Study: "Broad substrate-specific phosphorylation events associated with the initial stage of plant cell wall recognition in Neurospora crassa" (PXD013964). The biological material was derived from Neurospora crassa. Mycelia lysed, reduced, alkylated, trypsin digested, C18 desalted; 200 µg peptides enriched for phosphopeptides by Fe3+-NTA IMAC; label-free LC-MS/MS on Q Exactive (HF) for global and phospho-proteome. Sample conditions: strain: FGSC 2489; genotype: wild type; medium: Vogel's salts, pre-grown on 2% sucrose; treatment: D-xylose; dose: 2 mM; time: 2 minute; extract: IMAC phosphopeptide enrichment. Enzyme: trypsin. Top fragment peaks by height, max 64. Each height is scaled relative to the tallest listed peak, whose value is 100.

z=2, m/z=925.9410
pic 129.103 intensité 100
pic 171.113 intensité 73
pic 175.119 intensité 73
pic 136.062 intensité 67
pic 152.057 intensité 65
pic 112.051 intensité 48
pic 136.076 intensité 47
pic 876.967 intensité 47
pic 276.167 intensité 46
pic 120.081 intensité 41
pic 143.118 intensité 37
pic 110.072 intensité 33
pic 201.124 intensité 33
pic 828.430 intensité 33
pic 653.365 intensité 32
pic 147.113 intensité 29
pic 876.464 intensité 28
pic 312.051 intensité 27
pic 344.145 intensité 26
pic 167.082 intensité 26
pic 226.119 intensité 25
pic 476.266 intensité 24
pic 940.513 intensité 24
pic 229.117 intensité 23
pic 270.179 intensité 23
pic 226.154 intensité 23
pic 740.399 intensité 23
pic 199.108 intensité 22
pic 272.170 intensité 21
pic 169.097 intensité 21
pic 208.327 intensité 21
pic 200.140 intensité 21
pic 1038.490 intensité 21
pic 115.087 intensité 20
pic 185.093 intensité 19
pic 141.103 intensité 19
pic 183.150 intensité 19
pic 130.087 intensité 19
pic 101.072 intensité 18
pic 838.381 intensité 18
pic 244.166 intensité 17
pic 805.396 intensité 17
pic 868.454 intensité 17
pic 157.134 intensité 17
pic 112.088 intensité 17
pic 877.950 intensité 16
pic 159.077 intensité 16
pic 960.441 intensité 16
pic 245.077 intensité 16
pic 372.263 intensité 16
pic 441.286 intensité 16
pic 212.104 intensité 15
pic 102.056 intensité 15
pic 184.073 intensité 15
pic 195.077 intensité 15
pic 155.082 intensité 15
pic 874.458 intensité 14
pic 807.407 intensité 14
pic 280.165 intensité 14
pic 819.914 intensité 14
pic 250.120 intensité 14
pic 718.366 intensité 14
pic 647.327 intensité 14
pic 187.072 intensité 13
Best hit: AVVEDEGISLSPDS(ph)PKK (0.95)
Modified residues: phosphorylation on S14
Elemental formula: C76H128N19O32P
Calculated monoisotopic mass: 1849.8710 Da
Intensity explained: 30%
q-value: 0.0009
Protein match: AMP-activated protein kinase glycogen-binding domain-containing protein (NCU06247, Q7SBR0)
Position in protein: 1139-1155
Protein's organism: Neurospora crassa
Assigned peaks:
102.056: imm. E
129.103: y1-H2O
130.087: y1-NH3
143.118: a2
147.113: y1
171.113: b2
270.179: b3
344.145: internal VED
372.263: y3
441.286: y4-H3PO4
653.365: y6-H3PO4
740.399: y7-H3PO4
838.381: y7
876.967: prec-H3PO4(2+)
940.513: y9-H3PO4
1038.490: y9